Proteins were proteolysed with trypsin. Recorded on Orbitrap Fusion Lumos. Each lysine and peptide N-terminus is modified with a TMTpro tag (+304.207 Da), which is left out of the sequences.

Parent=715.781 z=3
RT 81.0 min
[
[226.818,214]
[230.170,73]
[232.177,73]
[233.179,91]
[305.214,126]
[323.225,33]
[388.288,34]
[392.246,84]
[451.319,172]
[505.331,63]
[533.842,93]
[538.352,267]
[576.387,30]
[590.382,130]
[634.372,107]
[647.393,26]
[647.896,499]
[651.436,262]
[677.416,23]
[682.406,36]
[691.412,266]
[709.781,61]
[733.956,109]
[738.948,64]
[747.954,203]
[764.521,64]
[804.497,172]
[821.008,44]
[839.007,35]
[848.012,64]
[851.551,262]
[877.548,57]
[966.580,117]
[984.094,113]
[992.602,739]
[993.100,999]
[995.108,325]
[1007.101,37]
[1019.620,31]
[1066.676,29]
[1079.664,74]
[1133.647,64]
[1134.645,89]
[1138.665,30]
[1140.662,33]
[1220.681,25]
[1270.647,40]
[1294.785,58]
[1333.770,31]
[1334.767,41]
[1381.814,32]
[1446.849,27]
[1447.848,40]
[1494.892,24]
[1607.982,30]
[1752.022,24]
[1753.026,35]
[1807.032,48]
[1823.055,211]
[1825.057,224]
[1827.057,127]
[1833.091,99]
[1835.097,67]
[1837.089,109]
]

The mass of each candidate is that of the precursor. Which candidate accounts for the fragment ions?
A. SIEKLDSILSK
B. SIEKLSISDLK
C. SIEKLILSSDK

The answer is A.

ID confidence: very strong
Identified fragments:
- b6++, 647.896
- y2, 538.352
- b7++, 691.412
- y5, 851.551
- y3, 651.436
- b8++, 747.954
- y1, 451.319
- b9++, 804.497
- b5++, 590.382
- tag ion, 305.214
- y6, 966.580
- b3, 634.372
- b4++, 533.842
- b1, 392.246
- y7, 1079.664
- b8-H2O++, 738.948
- y4, 764.521
- b10++, 848.012
- b2, 505.331
- precursor-H2O+++, 709.781
- b6, 1294.785
- y10++, 877.548
- y9++, 821.008
- b7-H2O++, 682.406
- b10-H2O++, 839.007
- b7, 1381.814
- b9, 1607.982
- b4, 1066.676
- b8, 1494.892